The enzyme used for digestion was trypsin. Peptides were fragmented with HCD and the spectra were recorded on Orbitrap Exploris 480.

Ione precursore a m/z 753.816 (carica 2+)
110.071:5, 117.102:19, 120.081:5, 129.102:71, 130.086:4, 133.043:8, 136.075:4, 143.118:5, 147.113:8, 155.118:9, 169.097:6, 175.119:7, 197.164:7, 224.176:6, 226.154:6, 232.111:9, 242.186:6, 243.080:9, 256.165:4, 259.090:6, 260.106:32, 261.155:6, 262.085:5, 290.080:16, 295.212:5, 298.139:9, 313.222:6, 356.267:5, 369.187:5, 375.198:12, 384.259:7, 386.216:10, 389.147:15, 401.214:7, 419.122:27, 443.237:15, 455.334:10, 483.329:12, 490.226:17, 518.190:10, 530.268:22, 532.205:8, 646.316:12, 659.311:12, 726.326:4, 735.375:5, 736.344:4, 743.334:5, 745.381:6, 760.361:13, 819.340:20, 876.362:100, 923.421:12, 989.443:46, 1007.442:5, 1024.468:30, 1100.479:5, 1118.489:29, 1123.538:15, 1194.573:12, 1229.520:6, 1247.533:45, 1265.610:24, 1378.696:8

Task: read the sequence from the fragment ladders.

Charge 2+ and m/z 753.816 put the neutral mass of the precursor at 1505.617 Da.

We read the y series from the C-terminus, starting from water plus a proton (19.018):
y1 175.119: +156.101 = R
y 386.216: +211.097 = a mass that would fit N + P
y 443.237: +57.021 = G
y 530.268: +87.031 = S
y 659.311: +129.043 = E
y 819.340: +160.029 = C(+57.02)
y 876.362: +57.022 = G
y 989.443: +113.081 = L/I
y 1118.489: +129.046 = E
y 1247.533: +129.044 = E
MH+ minus the last y ion: 259.09 = a mass that would fit C(+57.02) + V, or M + Q

Stepping through the b ions from the N-terminus, beginning from a proton (1.007):
b2 260.106: +259.099 = a mass that would fit C(+57.02) + V, or M + Q
b3 389.147: +129.041 = E
b4 518.190: +129.043 = E

That gives (259.099 Da)EELGC(cam)ESG(211.097 Da)R; these steps do not settle the rest. L stands for leucine or isoleucine, which have the same mass.

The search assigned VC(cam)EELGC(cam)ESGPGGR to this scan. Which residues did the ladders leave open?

259.099 Da is VC(cam), whose residues add up to 259.099.
211.097 Da is PGG, whose residues add up to 211.096.
The whole peptide comes to 1505.624 Da, against 1505.617 measured.

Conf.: 99%
Assigned peaks: 175.119 y1; 386.216 y4; 443.237 y5; 530.268 y6; 659.311 y7; 819.340 y8; 876.362 y9; 989.443 y10; 1118.489 y11; 1247.533 y12; 260.106 b2; 389.147 b3; 518.190 b4; 369.187 y4-NH3; 1100.479 y11-H2O; 1229.520 y12-H2O; 232.111 a2; 259.090 int EE; 262.085 int C(cam)E-CO; 290.080 int C(cam)E; 419.122 int C(cam)EE; 532.205 int C(cam)EEL; 133.043 Imm-C(cam)
Probably mixed in: KLAAVTYNGVDNNK, 2+, precursor 753.90. Ions: 147.113 y1; 242.186 b2; 261.155 y2; 313.222 b3; 375.198 y3; 384.259 b4; 483.329 b5; 490.226 y4; 646.316 y6; 760.361 y7; 923.421 y8; 1024.468 y9; 1123.538 y10; 1194.573 y11; 1265.610 y12; 1378.696 y13